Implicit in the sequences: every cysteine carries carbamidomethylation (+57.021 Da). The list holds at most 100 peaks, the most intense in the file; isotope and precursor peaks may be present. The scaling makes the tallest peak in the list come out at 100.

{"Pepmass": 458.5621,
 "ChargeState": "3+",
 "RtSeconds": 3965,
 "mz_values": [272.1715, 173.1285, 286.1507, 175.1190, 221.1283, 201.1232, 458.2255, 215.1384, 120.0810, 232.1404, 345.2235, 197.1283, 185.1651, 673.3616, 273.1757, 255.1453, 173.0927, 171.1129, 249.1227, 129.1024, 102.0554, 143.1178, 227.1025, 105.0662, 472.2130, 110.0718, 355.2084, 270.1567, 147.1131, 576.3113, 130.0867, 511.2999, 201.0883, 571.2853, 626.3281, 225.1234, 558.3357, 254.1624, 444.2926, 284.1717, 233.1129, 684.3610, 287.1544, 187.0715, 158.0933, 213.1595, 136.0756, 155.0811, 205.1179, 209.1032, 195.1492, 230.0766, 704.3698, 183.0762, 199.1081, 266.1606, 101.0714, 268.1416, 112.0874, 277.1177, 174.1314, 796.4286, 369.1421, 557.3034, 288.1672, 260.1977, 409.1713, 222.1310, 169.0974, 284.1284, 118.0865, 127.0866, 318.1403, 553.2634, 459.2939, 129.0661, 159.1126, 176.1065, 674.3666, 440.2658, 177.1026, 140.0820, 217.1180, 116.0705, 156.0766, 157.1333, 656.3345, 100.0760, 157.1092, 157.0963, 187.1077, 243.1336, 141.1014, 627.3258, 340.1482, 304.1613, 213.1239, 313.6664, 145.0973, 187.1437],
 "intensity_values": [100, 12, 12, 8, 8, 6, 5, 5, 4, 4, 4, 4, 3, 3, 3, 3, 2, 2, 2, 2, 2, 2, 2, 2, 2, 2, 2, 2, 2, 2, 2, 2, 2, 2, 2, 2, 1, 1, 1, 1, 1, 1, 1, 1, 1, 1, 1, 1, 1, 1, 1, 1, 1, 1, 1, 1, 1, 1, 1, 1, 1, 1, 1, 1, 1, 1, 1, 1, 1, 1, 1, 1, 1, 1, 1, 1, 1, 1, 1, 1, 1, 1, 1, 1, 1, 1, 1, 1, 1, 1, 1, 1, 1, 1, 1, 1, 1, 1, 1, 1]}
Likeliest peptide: TFEAEGLDGVAHK [good, 90%]
Formula: C60H92N16O21; Calculated monoisotopic mass: 1372.6623 Da; Precursor mass error: +1.6 ppm; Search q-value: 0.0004; Measured neutral mass: 1372.664 Da
Ions assigned: imm E 102.0554, imm H 110.0718, imm F 120.0810, y(1)-H2O 129.1024, y(1)-NH3 130.0867, y(1) 147.1131, a(2) 221.1283, a(2) 13C 222.1310, b(2) 249.1227, y(2)-H2O 266.1606, y(2) 284.1717, y(6) 2+ 313.6664, y(3) 355.2084, y(5) 511.2999, y(6) 626.3281, y(6) 13C 627.3258, y(8) 796.4286

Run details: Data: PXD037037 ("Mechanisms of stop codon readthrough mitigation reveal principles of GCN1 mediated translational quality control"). Species in the dataset: Caenorhabditis elegans and Homo sapiens. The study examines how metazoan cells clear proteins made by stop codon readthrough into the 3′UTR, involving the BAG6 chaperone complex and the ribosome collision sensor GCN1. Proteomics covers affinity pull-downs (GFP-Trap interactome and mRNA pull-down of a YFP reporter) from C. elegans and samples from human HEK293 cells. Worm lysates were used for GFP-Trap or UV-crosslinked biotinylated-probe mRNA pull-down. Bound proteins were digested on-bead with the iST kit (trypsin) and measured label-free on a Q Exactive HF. Proteins were cut into peptides with trypsin. The fragmentation method was HCD, and the measurements were made on Q Exactive HF.